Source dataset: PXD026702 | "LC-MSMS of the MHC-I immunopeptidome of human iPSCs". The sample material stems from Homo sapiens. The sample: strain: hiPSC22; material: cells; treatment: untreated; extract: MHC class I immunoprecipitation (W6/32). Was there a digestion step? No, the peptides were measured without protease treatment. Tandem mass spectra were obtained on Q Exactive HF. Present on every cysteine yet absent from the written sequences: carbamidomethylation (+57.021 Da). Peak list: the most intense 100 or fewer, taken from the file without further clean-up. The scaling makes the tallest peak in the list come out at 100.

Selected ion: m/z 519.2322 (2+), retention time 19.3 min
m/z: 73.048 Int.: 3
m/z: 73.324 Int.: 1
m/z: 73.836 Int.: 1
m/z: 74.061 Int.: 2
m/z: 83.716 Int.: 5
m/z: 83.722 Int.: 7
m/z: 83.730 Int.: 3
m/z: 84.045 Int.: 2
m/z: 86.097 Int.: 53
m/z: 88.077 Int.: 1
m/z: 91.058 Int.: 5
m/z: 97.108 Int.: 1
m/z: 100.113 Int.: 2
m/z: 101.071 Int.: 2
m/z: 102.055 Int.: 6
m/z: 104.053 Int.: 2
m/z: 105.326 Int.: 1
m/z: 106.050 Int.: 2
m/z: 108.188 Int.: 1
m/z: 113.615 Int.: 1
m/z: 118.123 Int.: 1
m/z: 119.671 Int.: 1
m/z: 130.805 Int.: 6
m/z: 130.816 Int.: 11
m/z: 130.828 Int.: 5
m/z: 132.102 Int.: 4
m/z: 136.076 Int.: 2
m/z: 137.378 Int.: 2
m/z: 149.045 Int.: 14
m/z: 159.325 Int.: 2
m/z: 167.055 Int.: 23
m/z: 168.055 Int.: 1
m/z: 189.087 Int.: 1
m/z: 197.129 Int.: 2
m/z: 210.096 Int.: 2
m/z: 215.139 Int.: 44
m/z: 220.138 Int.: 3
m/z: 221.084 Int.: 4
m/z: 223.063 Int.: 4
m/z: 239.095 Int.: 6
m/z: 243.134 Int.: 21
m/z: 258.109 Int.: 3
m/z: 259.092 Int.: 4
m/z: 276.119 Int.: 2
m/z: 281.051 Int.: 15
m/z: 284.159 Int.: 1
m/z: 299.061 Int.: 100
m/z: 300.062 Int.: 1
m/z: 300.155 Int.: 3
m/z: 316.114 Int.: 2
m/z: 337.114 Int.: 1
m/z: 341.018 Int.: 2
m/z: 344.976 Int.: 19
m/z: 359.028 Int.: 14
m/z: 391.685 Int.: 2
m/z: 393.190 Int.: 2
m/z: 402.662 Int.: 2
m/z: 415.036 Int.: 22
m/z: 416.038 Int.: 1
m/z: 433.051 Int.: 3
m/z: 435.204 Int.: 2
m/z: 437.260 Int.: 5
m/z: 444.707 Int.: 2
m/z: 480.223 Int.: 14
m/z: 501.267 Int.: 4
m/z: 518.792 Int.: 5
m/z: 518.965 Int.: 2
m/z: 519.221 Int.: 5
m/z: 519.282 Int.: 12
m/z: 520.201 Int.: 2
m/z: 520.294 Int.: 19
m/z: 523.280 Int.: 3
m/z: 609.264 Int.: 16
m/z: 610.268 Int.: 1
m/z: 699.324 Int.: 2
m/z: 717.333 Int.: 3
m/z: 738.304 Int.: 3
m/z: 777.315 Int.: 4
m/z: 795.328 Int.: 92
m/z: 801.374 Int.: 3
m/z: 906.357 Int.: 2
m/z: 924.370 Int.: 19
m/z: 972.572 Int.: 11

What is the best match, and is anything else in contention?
{"LEGEESRMS": "very strong"}

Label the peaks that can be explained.
84.045,imm E-H2O
86.097,imm L/I
102.055,imm E
104.053,imm M
106.050,y1
215.139,a2
243.134,b2
259.092,EE internal
300.155,b3
316.114,EGE internal
393.190,y3
480.223,y4
609.264,y5
610.268,y5 isotope
738.304,y6
777.315,y7-H2O
795.328,y7
801.374,b7
906.357,y8-H2O
924.370,y8

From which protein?
Keratin, type II cytoskeletal 1b (KRT77, Q7Z794), residues 470 to 478 (other genes whose proteins hold it: 1).